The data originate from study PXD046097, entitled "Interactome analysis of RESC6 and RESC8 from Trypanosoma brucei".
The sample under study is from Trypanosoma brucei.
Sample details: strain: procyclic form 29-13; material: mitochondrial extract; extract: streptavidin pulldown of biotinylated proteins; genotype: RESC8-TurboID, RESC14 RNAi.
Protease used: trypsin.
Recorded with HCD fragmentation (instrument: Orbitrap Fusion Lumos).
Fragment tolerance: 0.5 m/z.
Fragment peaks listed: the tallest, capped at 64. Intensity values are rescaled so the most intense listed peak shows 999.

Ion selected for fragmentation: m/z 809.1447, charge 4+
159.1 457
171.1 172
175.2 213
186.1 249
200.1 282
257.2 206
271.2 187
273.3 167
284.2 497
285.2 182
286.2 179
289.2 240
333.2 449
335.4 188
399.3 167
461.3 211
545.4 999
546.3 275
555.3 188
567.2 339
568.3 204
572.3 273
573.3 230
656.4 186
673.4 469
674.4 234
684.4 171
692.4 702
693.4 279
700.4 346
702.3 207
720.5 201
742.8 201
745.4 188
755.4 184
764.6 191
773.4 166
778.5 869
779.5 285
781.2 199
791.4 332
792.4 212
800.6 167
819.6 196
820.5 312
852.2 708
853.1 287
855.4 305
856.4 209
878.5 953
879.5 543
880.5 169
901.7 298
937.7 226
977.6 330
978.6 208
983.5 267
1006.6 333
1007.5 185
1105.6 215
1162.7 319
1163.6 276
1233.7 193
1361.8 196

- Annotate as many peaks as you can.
  imm(W) = 159.1 | y(1)+ = 175.2 | b(2)-H2O+ = 271.2 | y(5)++ = 273.3 | b(2)+ = 289.2 | y(3)+ = 333.2 | b(3)-H2O+ or b(7)++ = 399.3 | y(5)+ = 545.4 | y(5)+ 13C = 546.3 | y(6)+ = 692.4 | y(6)+ 13C = 693.4 | b(6)+ = 700.4 | b(15)++ = 778.5 | b(16)++ = 852.2 | y(7)+ = 878.5 | y(7)+ 13C = 879.5 | b(17)++ = 901.7 | y(8)+ = 977.6 | y(8)+ 13C = 978.6 | b(9)+ or y(18)++ = 983.5 | y(9)+ = 1105.6 | y(10)+ = 1162.7 | y(11)+ = 1233.7 | y(12)+ = 1361.8

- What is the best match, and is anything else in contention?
  KC(cam)KPADPADPTSSEAFVAQAGQVWFPDSAR (0.99)

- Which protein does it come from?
  Acetyl-CoA carboxylase, putative (Tb08.10K10.720, Q57YR7), residues 1847 to 1876.

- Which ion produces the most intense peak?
  m/z 545.4 is assigned as y(5)+, that is, the last 5 residues (PDSAR), charge 1+.

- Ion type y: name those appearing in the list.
  y1, y3, y5, y6, y7, y8, y9, y10, y11 and y12.